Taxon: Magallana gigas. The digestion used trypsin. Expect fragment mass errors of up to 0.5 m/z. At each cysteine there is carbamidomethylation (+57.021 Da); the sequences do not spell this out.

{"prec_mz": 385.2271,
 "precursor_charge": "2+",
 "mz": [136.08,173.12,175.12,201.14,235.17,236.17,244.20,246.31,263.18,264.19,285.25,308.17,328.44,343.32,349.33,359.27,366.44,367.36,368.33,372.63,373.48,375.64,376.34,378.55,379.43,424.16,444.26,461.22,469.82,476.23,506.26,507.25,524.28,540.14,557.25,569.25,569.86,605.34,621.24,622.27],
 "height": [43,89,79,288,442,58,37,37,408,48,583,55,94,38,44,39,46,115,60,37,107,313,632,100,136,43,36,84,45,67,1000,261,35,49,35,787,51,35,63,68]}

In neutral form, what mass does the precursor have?
Using (m/z − 1.00728) × 2, the mass is 768.440 Da.

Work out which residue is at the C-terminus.
Residue: lysine (K).

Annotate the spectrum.
y2 +VK 246.31; y5 +PPE 569.25; y5(2+) 285.25; b2 +LS 201.14; b5 +PPE 524.28; b5-H2O 506.26; b6-H2O 605.34; a2 173.12; precursor-H2O(2+) 376.34; b5-H2O M+1 507.25

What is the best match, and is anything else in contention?
LSPPEVK 98%

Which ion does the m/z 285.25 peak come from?
At m/z 285.25 the ion is y5(2+), which denotes the last 5 residues (PPEVK), charge 2+.

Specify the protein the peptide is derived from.
Proteasome subunit alpha type (CGI_10013497, K1QMD8), residues 222 to 228; number of other genes with the same peptide: 2.

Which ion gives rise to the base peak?
Ion b5-H2O is the peak at m/z 506.26: the first 5 residues (LSPPE), charge 1+ after loss of water.